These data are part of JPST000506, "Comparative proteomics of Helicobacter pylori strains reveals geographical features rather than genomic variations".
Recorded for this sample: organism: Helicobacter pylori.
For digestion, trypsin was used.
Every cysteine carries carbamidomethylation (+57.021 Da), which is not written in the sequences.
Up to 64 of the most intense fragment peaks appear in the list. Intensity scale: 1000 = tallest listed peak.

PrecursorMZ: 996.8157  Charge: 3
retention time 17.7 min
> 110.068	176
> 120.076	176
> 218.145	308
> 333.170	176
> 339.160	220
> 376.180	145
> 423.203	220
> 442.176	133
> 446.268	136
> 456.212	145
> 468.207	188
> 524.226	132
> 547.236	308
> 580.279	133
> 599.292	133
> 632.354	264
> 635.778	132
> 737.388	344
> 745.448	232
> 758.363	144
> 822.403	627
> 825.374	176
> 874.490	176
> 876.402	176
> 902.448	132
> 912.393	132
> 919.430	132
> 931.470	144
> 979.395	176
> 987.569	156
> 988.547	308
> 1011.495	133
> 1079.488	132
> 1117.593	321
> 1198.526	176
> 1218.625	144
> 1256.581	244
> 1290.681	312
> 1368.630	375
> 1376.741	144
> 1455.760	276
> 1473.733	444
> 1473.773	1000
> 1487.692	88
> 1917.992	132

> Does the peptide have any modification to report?
Yes, the peptide bears deamidation on N3.

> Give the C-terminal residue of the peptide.
Lysine, i.e. K.

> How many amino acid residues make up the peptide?
28 residues long.

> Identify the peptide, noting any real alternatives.
GGN[Deamidated]AVWHVPCFAAFPSATENELSVLDAK
Certainty: 90%

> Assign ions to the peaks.
110.068 is imm. H, 218.145 is y2, 333.170 is y3, 446.268 is y4, 547.236 is int. PCFAA, 632.354 is y6, 737.388 is y14++, 745.448 is y7, 758.363 is b14++, 822.403 is b8, 874.490 is y8, 902.448 is b9-NH3, 919.430 is b9, 988.547 is y9, 1079.488 is b10, 1117.593 is y10, 1218.625 is y11, 1368.630 is b13, 1376.741 is y13, 1455.760 is y14-H2O, 1473.733 is y14

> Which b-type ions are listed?
b8, b9, b10, b13 and b14.